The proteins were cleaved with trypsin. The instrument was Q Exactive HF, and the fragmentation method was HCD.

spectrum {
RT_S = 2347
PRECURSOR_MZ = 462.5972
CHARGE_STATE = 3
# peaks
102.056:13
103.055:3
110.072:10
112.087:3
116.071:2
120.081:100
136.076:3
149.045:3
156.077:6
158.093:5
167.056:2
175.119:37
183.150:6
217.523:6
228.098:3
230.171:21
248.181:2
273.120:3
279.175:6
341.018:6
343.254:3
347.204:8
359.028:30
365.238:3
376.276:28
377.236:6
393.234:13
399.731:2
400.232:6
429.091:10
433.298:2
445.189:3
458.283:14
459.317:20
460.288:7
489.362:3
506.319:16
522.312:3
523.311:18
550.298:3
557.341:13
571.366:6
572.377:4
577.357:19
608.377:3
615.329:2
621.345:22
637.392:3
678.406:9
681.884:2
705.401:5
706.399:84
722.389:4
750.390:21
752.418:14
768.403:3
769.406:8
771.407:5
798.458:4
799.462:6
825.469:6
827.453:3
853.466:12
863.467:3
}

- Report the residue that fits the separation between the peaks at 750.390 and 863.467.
  With a residue mass of 113.084, leucine or isoleucine (L/I) matches the gap of 113.077.

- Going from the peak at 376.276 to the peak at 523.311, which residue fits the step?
  Gap 147.035: methionine (M) with oxidation, residue mass 147.035.

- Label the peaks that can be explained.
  {"376.28": "y1", "621.35": "b3", "750.39": "b4", "230.17": "cleaved tag", "459.32": "y2-CH4SO", "523.31": "y2", "506.32": "b2", "102.06": "imm E", "393.23": "b1", "722.39": "a4", "136.08": "imm Y", "365.24": "a1", "863.47": "b5"}

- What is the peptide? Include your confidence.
  (+229.16)-YLDELM(+15.99)K(+229.16) [very strong]

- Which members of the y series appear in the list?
  y1 and y2.

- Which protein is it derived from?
  IQ motif containing GTPase activating protein 1 (Iqgap1, A0A8I6AJK7), residues 616 to 622.